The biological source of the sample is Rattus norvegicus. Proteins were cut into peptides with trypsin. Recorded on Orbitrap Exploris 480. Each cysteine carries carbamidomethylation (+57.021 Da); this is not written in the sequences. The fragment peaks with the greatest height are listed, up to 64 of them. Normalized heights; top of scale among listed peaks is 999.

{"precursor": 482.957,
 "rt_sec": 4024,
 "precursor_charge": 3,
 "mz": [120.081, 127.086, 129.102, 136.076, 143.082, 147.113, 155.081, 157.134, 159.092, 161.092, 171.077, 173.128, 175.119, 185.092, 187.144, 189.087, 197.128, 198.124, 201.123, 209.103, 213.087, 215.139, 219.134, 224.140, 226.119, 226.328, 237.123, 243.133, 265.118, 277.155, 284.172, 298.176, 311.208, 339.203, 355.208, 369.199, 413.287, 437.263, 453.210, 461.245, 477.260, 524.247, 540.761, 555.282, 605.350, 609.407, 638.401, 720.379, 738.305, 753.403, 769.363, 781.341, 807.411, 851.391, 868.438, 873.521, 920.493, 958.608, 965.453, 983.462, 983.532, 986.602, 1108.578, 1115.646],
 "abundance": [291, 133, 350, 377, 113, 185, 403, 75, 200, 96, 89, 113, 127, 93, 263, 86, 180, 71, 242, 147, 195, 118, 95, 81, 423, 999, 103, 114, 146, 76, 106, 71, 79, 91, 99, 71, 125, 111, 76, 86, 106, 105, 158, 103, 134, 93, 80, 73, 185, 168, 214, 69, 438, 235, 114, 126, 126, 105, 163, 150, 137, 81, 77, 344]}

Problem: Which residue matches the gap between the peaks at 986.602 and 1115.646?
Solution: Gap: 129.044 | Match: glutamate (E) | Residue mass: 129.043

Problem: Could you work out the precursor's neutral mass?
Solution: A neutral mass of 1445.849 Da follows from (m/z − 1.00728) × 3.

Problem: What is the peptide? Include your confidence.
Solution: KGKVPVTYLELLS
Estimated confidence: 0.99

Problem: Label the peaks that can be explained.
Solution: Imm-Y (136.076) | y(2)-H2O (201.123) | y(2) (219.134) | b(4) (413.287) | b(8)^2 (437.263) | b(6) (609.407) | b(8) (873.521) | a(9) (958.608) | b(9) (986.602) | b(10) (1115.646)

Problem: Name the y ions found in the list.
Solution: y2.

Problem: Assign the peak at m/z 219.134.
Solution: m/z 219.134, ion y(2), the last 2 residues (LS), charge 1+.